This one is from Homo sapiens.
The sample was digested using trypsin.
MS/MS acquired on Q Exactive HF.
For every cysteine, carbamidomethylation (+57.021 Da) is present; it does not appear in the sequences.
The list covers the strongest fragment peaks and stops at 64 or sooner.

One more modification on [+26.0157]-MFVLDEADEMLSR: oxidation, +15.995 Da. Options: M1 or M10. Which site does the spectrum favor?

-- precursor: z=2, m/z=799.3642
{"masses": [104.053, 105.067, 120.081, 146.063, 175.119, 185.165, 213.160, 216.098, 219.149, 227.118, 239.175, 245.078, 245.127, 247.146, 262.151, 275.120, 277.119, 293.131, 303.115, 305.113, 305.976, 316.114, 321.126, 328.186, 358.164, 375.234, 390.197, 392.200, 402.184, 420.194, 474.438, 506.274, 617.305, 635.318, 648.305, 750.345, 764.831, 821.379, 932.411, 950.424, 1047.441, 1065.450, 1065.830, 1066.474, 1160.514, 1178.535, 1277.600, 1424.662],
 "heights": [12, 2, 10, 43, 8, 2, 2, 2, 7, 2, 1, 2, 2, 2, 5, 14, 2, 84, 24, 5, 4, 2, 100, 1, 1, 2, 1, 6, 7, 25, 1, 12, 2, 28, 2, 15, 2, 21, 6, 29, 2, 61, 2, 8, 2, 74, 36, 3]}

ion(s): b(2) at 321.126, y(9) at 1065.450 and y(10) at 1178.535 | fits: M1 | does not fit: M10. Site: M1. Peptide: [+26.0157]-M[+15.9949]FVLDEADEMLSR.

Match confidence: 0.85
Matched peaks: 104.053: M immonium | 120.081: F immonium | 146.063: a(1) | 175.119: y(1) | 185.165: int. VL-CO | 213.160: int. VL | 219.149: int. FV-CO | 245.078: int. DE | 245.127: y(2)-NH3 | 247.146: int. FV | 262.151: y(2) | 293.131: a(2) | 303.115: b(2)-H2O | 316.114: int. DEA | 321.126: b(2) | 328.186: int. VLD | 375.234: y(3) | 392.200: a(3) | 402.184: b(3)-H2O | 420.194: b(3) | 506.274: y(4) | 617.305: y(5)-H2O | 635.318: y(5) | 648.305: b(5) | 750.345: y(6) | 821.379: y(7) | 932.411: y(8)-H2O | 950.424: y(8) | 1047.441: y(9)-H2O | 1065.450: y(9) | 1160.514: y(10)-H2O | 1178.535: y(10) | 1277.600: y(11) | 1424.662: y(12)